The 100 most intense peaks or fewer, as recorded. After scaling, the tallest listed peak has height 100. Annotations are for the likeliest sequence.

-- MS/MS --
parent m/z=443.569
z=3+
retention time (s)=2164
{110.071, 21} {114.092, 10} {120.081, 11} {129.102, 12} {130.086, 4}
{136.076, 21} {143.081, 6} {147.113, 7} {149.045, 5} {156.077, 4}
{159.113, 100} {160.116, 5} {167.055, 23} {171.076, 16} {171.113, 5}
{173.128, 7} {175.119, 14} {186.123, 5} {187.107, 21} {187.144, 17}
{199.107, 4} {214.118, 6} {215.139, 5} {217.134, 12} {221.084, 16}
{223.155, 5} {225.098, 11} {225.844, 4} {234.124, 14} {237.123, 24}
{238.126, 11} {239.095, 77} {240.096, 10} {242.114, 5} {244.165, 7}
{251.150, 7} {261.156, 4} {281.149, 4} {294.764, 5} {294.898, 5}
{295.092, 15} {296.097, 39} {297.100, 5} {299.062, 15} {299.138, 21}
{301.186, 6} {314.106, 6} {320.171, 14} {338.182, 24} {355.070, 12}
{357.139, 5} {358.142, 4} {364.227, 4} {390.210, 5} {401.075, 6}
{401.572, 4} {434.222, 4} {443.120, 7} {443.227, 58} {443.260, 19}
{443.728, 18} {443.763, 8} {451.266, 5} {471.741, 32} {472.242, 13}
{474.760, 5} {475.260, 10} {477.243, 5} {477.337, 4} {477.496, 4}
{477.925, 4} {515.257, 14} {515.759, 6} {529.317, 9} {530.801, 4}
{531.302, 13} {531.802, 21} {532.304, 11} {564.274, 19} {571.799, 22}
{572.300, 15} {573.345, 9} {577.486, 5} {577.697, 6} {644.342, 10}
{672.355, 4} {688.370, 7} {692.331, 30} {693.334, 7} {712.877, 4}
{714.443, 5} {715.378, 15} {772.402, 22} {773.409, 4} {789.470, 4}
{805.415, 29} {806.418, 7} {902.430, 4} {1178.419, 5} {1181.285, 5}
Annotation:
* 175.119 = y1
* 390.210 = y4
* 477.243 = y5
* 564.274 = y6
* 692.331 = y7
* 805.415 = y8
* 471.741 = y9^2+
* 515.257 = y10^2+
* 571.799 = y11^2+
* 187.107 = b2
* 159.113 = a2
* 320.171 = int. LSH-18
* 338.182 = int. LSH
* 451.266 = int. LSHL
* 110.071 = H immonium
* 160.116 = a2 13C
* 472.242 = y9^2+ 13C
* 515.759 = y10^2+ 13C
* 572.300 = y11^2+ 13C
* 693.334 = y7 13C
* 806.418 = y8 13C
Leading candidate: SVLSHLQSSSGAR
Reliability: 99%
Bond coverage: 9 of 12; Source protein: Uncharacterized protein (A0A0F7SNZ8); Protein positions: 194-206

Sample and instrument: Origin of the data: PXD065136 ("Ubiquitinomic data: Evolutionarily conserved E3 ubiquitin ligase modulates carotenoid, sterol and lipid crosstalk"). The sample material stems from Phaffia rhodozyma. The sample: strain: CBS 6938; material: cells; time: 12 h culture; extract: K-ε-GG ubiquitin remnant peptide enrichment. The digesting enzyme was trypsin. MS/MS on Q Exactive HF-X, fragmentation by HCD.